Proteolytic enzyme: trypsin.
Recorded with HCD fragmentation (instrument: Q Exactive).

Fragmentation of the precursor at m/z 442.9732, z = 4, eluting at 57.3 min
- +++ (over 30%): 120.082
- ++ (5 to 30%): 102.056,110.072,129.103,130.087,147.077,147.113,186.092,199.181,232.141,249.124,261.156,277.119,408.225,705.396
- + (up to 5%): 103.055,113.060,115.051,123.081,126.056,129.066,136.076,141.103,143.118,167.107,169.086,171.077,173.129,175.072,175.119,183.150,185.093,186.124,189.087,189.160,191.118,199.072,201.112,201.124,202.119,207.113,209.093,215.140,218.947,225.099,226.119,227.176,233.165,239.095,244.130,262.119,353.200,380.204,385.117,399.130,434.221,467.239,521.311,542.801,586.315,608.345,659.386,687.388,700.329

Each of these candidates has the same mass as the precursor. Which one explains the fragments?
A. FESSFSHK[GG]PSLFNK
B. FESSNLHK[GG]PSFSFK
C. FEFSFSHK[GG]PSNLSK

A; FESSFSHK[GG]PSLFNK. Counting the matched b and y ions gives 10 for A, 2 for B and 2 for C.

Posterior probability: 0.99
Explained peaks:
102.056,imm(E)
110.072,imm(H)
120.082,imm(F)
129.103,y1-H2O
130.087,y1-NH3
147.077,internal-SS-CO
147.113,y1
173.129,internal-SL-CO
175.072,internal-SS
185.093,internal-PS
201.124,internal-SL
225.099,internal-SH
244.130,y2-NH3
249.124,a2
261.156,y2
262.119,internal-FN
277.119,b2
353.200,y6(2+)
380.204,internal-HK[GG]
408.225,y3
467.239,internal-SHK[GG]
521.311,y4
542.801,y8(2+)
586.315,y9(2+)
608.345,y5
687.388,y6-H2O
705.396,y6